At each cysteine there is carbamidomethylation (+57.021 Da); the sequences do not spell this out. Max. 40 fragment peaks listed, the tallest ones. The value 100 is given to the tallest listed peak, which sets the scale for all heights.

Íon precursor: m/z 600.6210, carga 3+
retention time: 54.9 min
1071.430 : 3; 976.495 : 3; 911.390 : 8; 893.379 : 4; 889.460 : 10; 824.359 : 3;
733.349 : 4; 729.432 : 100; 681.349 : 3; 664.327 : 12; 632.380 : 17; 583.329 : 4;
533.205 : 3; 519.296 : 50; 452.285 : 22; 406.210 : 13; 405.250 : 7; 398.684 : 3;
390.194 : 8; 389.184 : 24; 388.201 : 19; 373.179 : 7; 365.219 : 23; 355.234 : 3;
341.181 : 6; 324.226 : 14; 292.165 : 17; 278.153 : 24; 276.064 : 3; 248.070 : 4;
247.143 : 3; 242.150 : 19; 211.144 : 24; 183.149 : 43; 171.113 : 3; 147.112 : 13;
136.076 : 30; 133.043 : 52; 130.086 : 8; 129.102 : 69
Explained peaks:
129.102 → y1-H2O
130.086 → y1-NH3
133.043 → imm(C(cam))
136.076 → imm(Y)
147.112 → y1
171.113 → LG internal
183.149 → PI-CO internal
211.144 → PI internal
242.150 → LQ internal
248.070 → CS internal
276.064 → DC internal
278.153 → y2
292.165 → b2
324.226 → PIL internal
355.234 → ILQ internal
365.219 → y6 2+
388.201 → y3-H2O
389.184 → y3-NH3
405.250 → b3
406.210 → y3
452.285 → PILQ internal
519.296 → y4
583.329 → PILQM internal
632.380 → y5
664.327 → b6
729.432 → y6
824.359 → b7
889.460 → y7
893.379 → b8-H2O
911.390 → b8
976.495 → y8
1071.430 → b9
Likeliest peptide: YKLGSDCSCPILQMK
Estimated confidence: 0.99
Other candidates: none in contention
Modified residues: only the fixed ones; Elemental formula: C76H126N20O24S3; Calculated monoisotopic mass: 1798.8416 Da; Share of listed intensity explained: 94%; Bonds covered: 11 of 14; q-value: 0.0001; Organism: Dreissena polymorpha

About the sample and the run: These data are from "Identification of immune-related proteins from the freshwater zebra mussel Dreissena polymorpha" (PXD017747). The sample derives from Dreissena polymorpha. Proteins were cut into peptides with trypsin. Instrument for these spectra: Q Exactive HF.